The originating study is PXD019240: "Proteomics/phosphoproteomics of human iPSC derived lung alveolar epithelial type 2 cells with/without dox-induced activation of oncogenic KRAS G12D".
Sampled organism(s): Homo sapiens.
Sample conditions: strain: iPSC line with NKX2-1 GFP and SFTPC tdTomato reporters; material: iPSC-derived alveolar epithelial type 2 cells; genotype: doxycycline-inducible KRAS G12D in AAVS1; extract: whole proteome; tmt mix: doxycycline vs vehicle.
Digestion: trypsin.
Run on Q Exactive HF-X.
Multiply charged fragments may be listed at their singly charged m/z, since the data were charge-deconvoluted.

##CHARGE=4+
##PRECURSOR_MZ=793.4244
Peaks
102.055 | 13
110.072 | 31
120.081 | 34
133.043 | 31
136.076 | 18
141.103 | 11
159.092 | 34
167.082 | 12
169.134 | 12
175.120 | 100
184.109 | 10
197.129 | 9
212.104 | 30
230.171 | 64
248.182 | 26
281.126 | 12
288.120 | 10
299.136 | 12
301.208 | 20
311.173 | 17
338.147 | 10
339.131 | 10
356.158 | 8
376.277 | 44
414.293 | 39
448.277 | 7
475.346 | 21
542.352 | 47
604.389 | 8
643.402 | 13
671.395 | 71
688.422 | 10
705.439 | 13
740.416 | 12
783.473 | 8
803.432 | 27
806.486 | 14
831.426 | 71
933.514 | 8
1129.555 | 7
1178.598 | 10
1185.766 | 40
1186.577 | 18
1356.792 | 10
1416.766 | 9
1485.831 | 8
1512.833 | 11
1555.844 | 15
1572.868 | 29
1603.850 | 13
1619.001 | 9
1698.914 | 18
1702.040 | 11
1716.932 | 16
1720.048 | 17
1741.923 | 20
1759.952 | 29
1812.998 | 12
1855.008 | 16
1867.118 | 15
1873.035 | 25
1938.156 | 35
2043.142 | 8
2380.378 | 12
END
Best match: [+229.1629]-ALQEC[+57.0215]PNSGILWSEAIFLEARPQRR [high]
Modified residues: a TMT 6/10/11-plex tag on the N-terminus and carbamidomethylation on C5; Elemental formula: C137[13C]4H225N40[15N]O40S; Mass error: +0.9 ppm; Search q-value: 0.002; Protein: Pre-mRNA-processing factor 6 (PRPF6, O94906); Location: 803-827
Explained peaks:
* 102.055 = immonium E
* 120.081 = immonium F
* 133.043 = immonium C(cam)
* 159.092 = immonium W
* 175.120 = y1
* 184.109 = internal PN-CO
* 212.104 = internal PN
* 230.171 = tag ion
* 281.126 = internal PNS-H2O
* 288.120 = internal SEA
* 299.136 = internal PNS
* 301.208 = b1
* 356.158 = internal PNSG
* 414.293 = b2
* 542.352 = b3
* 643.402 = a4
* 671.395 = b4
* 783.473 = y6
* 803.432 = a5
* 831.426 = b5
* 1129.555 = b8
* 1186.577 = b9
* 1356.792 = y11
* 1485.831 = y12
* 1555.844 = y13-NH3
* 1572.868 = y13
* 1741.923 = y14-NH3
* 1855.008 = y15-NH3